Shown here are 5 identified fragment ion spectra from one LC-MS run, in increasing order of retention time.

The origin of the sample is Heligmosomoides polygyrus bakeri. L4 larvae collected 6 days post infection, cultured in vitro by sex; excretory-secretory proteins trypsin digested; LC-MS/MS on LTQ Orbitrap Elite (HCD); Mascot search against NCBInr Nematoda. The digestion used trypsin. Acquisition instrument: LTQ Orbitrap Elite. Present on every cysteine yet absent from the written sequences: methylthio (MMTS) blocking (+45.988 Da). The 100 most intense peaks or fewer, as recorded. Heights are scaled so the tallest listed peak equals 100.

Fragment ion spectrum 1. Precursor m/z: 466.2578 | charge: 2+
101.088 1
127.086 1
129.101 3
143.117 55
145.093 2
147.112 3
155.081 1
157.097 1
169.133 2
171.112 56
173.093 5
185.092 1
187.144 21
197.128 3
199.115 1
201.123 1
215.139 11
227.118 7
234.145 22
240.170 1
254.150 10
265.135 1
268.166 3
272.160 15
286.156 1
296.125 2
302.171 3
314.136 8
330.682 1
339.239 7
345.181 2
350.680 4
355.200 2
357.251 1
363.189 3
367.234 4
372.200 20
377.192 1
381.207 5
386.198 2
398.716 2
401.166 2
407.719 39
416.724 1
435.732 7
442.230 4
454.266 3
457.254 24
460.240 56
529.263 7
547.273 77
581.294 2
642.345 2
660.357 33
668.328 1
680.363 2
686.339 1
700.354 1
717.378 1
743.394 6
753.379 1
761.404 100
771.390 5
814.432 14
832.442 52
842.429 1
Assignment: VATLSPESK
ID confidence: almost certain, 99%
Next best: none in contention
Mass error: -1.2 ppm
From protein: Fatty-acid and retinol-binding protein 1 (Q962H2)
Taxon: Heligmosomoides polygyrus
Peak labels: 129.101 (y1-H2O) | 143.117 (a2) | 147.112 (y1) | 155.081 (int AT-H2O) | 157.097 (int SP-CO) | 171.112 (b2) | 173.093 (int AT) | 185.092 (int SP) | 187.144 (int TL-CO) | 197.128 (int TL-H2O) | 201.123 (int LS) | 215.139 (int TL) | 234.145 (y2) | 254.150 (b3-H2O) | 265.135 (y5-H2O++) | 272.160 (b3) | 296.125 (int SPE-H2O) | 302.171 (int TLS) | 314.136 (int SPE) | 330.682 (y6++) | 363.189 (y3) | 367.234 (b4-H2O) | 372.200 (y7-H2O++) | 381.207 (y7++) | 401.166 (int SPES) | 407.719 (y8-H2O++) | 416.724 (y8++) | 442.230 (y4-H2O) | 454.266 (b5-H2O) | 457.254 (precursor-H2O++) | 460.240 (y4) | 529.263 (y5-H2O) | 547.273 (y5) | 642.345 (y6-H2O) | 660.357 (y6) | 680.363 (b7-H2O) | 743.394 (y7-H2O) | 761.404 (y7) | 814.432 (y8-H2O) | 832.442 (y8)

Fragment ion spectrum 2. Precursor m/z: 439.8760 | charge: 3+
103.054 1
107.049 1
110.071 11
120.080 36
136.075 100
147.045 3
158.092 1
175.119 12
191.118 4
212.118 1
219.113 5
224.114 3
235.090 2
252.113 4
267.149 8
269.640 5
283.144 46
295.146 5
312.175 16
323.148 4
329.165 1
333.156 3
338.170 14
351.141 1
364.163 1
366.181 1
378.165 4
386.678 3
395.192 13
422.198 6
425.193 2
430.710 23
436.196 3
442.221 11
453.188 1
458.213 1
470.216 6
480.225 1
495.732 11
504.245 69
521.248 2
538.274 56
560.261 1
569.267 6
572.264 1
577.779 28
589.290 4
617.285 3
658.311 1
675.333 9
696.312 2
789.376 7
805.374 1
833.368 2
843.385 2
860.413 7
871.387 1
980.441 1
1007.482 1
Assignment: YFFANHPEHR
ID confidence: almost certain, 99%
Next best: none in contention
Mass error: +0.8 ppm
From protein: GLOBIN domain-containing protein (HPBE_LOCUS21819, A0A183GH14)
Taxon: Heligmosomoides polygyrus
Peak labels: 110.071 (Imm-H) | 120.080 (Imm-F) | 136.075 (Imm-Y) | 158.092 (y1-NH3) | 175.119 (y1) | 191.118 (int FA-CO) | 219.113 (int FA) | 267.149 (int FF-CO) | 269.640 (y4++) | 283.144 (a2) | 295.146 (int FF) | 312.175 (y2) | 323.148 (int ANH) | 329.165 (y5-H2O++) | 333.156 (int FAN) | 338.170 (y5++) | 364.163 (int HPE) | 366.181 (int FFA) | 386.678 (y6-NH3++) | 395.192 (y6++) | 422.198 (y7-NH3++) | 430.710 (y7++) | 458.213 (b3) | 470.216 (int FANH) | 480.225 (int FFAN) | 495.732 (y8-NH3++) | 504.245 (y8++) | 521.248 (y4-NH3) | 538.274 (y4) | 569.267 (y9-NH3++) | 577.779 (y9++) | 658.311 (y5-NH3) | 675.333 (y5) | 789.376 (y6) | 843.385 (y7-NH3) | 860.413 (y7) | 1007.482 (y8)

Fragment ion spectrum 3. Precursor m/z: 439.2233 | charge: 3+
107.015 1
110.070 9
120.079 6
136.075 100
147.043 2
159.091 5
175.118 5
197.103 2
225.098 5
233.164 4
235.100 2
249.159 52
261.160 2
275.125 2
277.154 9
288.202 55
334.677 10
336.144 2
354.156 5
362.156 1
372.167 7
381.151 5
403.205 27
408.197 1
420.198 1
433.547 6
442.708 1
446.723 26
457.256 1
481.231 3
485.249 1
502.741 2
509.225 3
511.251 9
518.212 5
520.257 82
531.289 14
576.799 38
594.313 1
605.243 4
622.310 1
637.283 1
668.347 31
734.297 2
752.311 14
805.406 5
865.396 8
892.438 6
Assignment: YLFSHHQDLR
ID confidence: almost certain, 99%
Next best: none in contention
Mass error: +0.9 ppm
Peak labels: 110.070 (Imm-H) | 120.079 (Imm-F) | 136.075 (Imm-Y) | 175.118 (y1) | 197.103 (int SH-CO) | 225.098 (int SH) | 233.164 (int LF-CO) | 249.159 (a2) | 261.160 (int LF) | 275.125 (int HH) | 277.154 (b2) | 288.202 (y2) | 334.677 (y5++) | 354.156 (int FSH-H2O) | 362.156 (int SHH) | 372.167 (int FSH) | 381.151 (int HQD) | 403.205 (y6++) | 433.547 (precursor-NH3+++) | 446.723 (y7++) | 485.249 (int LFSH) | 509.225 (int FSHH) | 511.251 (b4) | 518.212 (int HHQD) | 520.257 (y8++) | 531.289 (y4) | 576.799 (y9++) | 668.347 (y5) | 805.406 (y6) | 892.438 (y7)

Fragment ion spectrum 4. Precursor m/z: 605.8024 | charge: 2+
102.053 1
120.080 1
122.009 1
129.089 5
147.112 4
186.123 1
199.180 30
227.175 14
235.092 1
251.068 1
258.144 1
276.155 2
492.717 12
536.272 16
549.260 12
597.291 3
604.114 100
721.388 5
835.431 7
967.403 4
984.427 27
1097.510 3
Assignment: LLCNGKPYEK
ID confidence: almost certain, 99%
Next best: none in contention
Mass error: +1.4 ppm
From protein: Transthyretin-like family protein (HPBE_LOCUS18023, A0A183G854)
Taxon: Heligmosomoides polygyrus
Peak labels: 147.112 (y1) | 186.123 (int GK) | 199.180 (a2) | 227.175 (b2) | 258.144 (y2-H2O) | 276.155 (y2) | 492.717 (y8++) | 536.272 (y4) | 549.260 (y9++) | 597.291 (precursor-NH3++) | 721.388 (y6) | 835.431 (y7) | 967.403 (y8-NH3) | 984.427 (y8) | 1097.510 (y9)

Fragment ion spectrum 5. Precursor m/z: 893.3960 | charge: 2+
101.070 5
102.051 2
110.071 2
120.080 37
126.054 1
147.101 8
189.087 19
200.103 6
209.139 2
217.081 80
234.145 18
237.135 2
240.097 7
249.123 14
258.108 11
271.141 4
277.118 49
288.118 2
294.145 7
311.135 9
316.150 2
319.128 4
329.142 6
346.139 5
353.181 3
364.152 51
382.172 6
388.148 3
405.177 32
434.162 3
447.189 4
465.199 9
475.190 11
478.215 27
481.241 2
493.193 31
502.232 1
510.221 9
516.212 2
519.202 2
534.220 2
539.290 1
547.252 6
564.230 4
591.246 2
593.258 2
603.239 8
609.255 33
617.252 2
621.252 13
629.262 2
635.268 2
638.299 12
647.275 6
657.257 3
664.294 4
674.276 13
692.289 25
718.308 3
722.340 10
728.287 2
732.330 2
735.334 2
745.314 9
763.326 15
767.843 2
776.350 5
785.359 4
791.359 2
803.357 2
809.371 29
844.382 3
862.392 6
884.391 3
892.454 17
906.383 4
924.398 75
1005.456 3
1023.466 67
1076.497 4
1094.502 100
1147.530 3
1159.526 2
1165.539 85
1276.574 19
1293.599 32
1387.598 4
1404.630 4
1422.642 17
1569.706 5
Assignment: SEFEQAAVDSIMDESK
ID confidence: almost certain, 99%
Next best: none in contention
Mass error: -0.0 ppm
From protein: GST N-terminal domain-containing protein (HPBE_LOCUS19798, A0A183GCB3)
Taxon: Heligmosomoides polygyrus
Peak labels: 101.070 (Imm-Q) | 120.080 (Imm-F) | 189.087 (a2) | 200.103 (int QA) | 217.081 (b2) | 234.145 (y2) | 240.097 (int EQ-H2O) | 249.123 (int EF-CO) | 258.108 (int EQ) | 271.141 (int QAA) | 277.118 (int EF) | 316.150 (int DSI) | 346.139 (b3-H2O) | 364.152 (b3) | 405.177 (int FEQ) | 447.189 (int DSIM) | 465.199 (a4) | 478.215 (y4) | 493.193 (b4) | 534.220 (int EFEQ) | 591.246 (y5-H2O) | 593.258 (a5) | 603.239 (b5-H2O) | 609.255 (y5) | 621.252 (b5) | 638.299 (y12-H2O++) | 664.294 (a6) | 674.276 (b6-H2O) | 692.289 (b6) | 722.340 (y6) | 735.334 (a7) | 745.314 (b7-H2O) | 763.326 (b7) | 776.350 (y14-H2O++) | 785.359 (y14++) | 791.359 (y7-H2O) | 809.371 (y7) | 844.382 (b8-H2O) | 862.392 (b8) | 884.391 (precursor-H2O++) | 906.383 (y8-H2O) | 924.398 (y8) | 1005.456 (y9-H2O) | 1023.466 (y9) | 1076.497 (y10-H2O) | 1094.502 (y10) | 1147.530 (y11-H2O) | 1159.526 (b11-H2O) | 1165.539 (y11) | 1276.574 (y12-NH3) | 1293.599 (y12) | 1404.630 (y13-H2O) | 1422.642 (y13) | 1569.706 (y14)